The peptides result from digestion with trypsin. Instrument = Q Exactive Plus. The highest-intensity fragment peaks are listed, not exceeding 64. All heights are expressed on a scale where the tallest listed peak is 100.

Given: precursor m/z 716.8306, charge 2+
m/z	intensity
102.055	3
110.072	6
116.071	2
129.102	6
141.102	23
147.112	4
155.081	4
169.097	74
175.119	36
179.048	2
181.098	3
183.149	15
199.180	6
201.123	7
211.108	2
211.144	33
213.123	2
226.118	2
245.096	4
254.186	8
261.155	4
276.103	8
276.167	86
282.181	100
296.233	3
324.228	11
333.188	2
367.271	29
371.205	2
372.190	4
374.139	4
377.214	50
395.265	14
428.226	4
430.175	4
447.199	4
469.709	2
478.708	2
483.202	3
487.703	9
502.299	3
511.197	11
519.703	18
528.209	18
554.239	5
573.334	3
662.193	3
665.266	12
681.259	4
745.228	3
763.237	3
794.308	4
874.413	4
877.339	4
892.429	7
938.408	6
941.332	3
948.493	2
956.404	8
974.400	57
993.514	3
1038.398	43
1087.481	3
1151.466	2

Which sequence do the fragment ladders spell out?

The uncharged mass of the precursor at m/z 716.8306 (2+) is 1431.647 Da.

y-ion series, C-terminus onward, starting at 19.018 (water plus a proton):
y1 175.119: +156.101 = R
y2 276.167: +101.048 = T
y3 377.214: +101.047 = T
y4 528.209: +150.995 = C(+47.98)
y5 665.266: +137.057 = H
y6 794.308: +129.042 = E
y8 1038.398: +244.090 = maybe M(+15.99) + P; order not shown
Gap between the last y ion and the whole peptide (MH+): 394.26 = an open gap

b ladder as read from the N-terminus, with a proton (1.007) as the base:
b2 169.097: +168.090 = maybe A + P; order not shown
b3 282.181: +113.084 = L/I
b4 395.265: +113.084 = L/I

Putting the steps together: [168.090]LL[244.090]EHC(triox)TTR. This is not a full sequence. L is written for L/I.

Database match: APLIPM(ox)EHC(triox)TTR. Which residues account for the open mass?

168.090 Da is AP, whose residues add up to 168.090.
244.090 Da is PM(ox), whose residues add up to 244.088.
The whole peptide comes to 1431.649 Da, against 1431.647 measured.

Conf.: 90%
Peak assignments:
- Imm-E, 102.055
- Imm-H, 110.072
- a2, 141.102
- b2, 169.097
- y1, 175.119
- internal PL-CO, 183.149
- internal PL, 211.144
- internal PM(ox), 245.096
- a3, 254.186
- y2, 276.167
- b3, 282.181
- internal PLI, 324.228
- a4, 367.271
- internal PM(ox)E, 374.139
- y3, 377.214
- b4, 395.265
- y8-CH4SO++, 487.703
- internal PM(ox)EH, 511.197
- y8++, 519.703
- y4, 528.209
- internal PM(ox)EHC(triox), 662.193
- y5, 665.266
- internal PM(ox)EHC(triox)T, 763.237
- y6, 794.308
- y8-CH4SO, 974.400
- y8, 1038.398
- y9-CH4SO, 1087.481